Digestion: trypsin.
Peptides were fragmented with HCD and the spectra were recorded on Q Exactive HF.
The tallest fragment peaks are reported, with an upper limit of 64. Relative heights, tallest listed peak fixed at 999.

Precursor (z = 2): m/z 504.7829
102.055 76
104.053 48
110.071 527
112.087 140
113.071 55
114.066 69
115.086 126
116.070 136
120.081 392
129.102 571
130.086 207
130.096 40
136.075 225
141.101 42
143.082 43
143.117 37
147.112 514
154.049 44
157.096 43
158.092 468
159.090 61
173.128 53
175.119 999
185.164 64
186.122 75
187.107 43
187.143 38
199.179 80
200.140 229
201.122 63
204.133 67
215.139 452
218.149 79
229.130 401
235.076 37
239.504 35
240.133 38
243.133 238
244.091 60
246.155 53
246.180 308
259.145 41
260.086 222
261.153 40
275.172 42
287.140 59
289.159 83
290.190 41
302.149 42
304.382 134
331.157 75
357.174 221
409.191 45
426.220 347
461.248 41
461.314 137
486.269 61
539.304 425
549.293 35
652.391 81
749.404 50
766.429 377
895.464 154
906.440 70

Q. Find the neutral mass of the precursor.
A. Mass (neutral) 1007.551 Da, computed as (m/z − 1.00728) × 2.

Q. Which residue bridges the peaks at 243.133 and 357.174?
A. A residue mass of 114.043, that of asparagine (N), matches the observed gap of 114.041.

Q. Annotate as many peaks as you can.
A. y(1) +R at 175.12; y(2) +N at 289.16; y(3) +H at 426.22; y(4) +L at 539.30; y(5) +I at 652.39; y(6) +N at 766.43; y(7) +E at 895.46; b(2) +LE at 243.13; b(3) +N at 357.17; y(1)-NH3 at 158.09; y(3)-NH3 at 409.19; y(6)-NH3 at 749.40; a(2) at 215.14; internal EN at 244.09; imm(E) at 102.06; imm(H) at 110.07; imm(R-NH3) at 112.09

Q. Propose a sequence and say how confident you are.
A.
1. LENILHNR, almost certain

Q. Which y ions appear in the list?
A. y1, y2, y3, y4, y5, y6 and y7.

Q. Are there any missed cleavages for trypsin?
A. Count: 0.

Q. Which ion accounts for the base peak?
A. You are looking at y(1) at m/z 175.119, which corresponds to the last residue (R), charge 1+.

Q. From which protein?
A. mitogen-activated protein kinase kinase (PCOR1329_LOCUS65431, A0ABN9WCT0, Prorocentrum cordatum), residues 173 to 180.